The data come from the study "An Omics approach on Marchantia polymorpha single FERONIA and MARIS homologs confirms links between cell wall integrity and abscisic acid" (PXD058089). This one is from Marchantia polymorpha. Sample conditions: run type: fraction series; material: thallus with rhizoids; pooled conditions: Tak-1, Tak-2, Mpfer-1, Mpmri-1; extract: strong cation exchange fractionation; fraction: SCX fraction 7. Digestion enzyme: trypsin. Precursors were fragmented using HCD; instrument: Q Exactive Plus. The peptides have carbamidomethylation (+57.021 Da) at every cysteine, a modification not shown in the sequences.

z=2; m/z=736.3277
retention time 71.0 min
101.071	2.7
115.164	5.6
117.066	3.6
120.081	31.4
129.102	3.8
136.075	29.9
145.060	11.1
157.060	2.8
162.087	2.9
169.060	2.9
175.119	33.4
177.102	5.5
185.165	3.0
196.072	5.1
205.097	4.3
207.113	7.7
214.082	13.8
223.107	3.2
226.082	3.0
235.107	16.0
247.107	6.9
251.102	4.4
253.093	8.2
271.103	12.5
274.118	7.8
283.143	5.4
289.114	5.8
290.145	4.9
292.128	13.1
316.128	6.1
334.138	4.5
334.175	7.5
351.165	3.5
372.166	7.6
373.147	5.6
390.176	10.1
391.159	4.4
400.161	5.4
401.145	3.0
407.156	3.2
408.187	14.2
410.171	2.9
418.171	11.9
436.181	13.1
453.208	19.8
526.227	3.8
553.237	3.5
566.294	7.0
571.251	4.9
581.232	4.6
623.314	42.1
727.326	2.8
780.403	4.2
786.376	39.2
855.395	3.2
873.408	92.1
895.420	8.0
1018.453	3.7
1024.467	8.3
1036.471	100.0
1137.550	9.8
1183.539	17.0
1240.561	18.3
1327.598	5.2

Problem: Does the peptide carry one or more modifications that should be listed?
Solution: None to report.

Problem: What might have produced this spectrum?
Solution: GSSGFYSYGIYDR - 0.99

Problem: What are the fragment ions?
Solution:
175.119  y1 +R
290.145  y2 +D
453.208  y3 +Y
566.294  y4 +I
623.314  y5 +G
786.376  y6 +Y
873.408  y7 +S
1036.471  y8 +Y
1183.539  y9 +F
1240.561  y10 +G
1327.598  y11 +S
145.060  b2 +GS
289.114  b4 +SG
436.181  b5 +F
855.395  y7-H2O
1018.453  y8-H2O
214.082  b3-H2O
271.103  b4-H2O
418.171  b5-H2O
581.232  b6-H2O
117.066  a2
408.187  a5
727.326  precursor-H2O++
177.102  int(GF-CO)
205.097  int(GF)
223.107  int(YS-CO)
251.102  int(YS)
274.118  int(SGF-H2O)
292.128  int(SGF)
120.081  imm(F)
136.075  imm(Y)
Further peaks fit a co-eluting peptide: AYVLEDSYNQLR, charge 2, m/z 735.86; its peaks: b2 235.107, b3 334.175, y6 780.403, y7 895.420, y8 1024.467, y9 1137.550